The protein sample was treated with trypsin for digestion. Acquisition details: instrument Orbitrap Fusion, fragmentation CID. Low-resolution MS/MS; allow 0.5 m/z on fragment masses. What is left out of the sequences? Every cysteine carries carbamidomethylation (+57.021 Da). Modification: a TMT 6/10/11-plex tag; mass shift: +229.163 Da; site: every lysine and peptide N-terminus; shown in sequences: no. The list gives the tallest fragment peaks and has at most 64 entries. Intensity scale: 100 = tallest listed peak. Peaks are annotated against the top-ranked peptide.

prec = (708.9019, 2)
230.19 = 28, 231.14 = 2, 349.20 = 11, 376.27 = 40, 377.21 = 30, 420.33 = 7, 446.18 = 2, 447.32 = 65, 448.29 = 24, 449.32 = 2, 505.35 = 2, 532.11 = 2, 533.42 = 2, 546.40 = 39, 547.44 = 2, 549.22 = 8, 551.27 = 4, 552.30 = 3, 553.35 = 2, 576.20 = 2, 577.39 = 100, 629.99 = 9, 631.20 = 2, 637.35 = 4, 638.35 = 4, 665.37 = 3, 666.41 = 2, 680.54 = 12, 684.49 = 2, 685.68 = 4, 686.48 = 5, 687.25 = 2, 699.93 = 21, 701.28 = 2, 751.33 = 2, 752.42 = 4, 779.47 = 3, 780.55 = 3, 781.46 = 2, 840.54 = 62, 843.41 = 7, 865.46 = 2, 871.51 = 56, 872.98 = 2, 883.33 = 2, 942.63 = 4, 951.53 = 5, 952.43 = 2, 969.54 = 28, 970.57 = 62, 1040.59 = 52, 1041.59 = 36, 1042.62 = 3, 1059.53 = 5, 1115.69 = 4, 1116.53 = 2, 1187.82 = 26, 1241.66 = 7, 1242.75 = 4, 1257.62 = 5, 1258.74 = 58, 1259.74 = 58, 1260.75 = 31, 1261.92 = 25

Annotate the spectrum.
376.27 (y1 +K), 447.32 (y2 +A), 546.40 (y3 +V), 840.54 (y5 +MY), 969.54 (y6 +E), 1040.59 (y7 +A), 448.29 (b2 +FA), 577.39 (b3 +E), 871.51 (b5 +MY), 970.57 (b6 +V), 951.53 (y6-18), 349.20 (a1), 420.33 (a2), 843.41 (a5), 699.93 (precursor-18(2+)), 449.32 (b2 iso1), 547.44 (y3 iso1)

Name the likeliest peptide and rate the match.
1) FAEMYVAK - 0.99

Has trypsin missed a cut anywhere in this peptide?
No missed cleavages.

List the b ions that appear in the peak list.
b2, b3, b5 and b6.

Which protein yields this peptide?
Elongation factor 2 (EEF2, P13639), residues 228 to 235.

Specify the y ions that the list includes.
y1, y2, y3, y5, y6 and y7.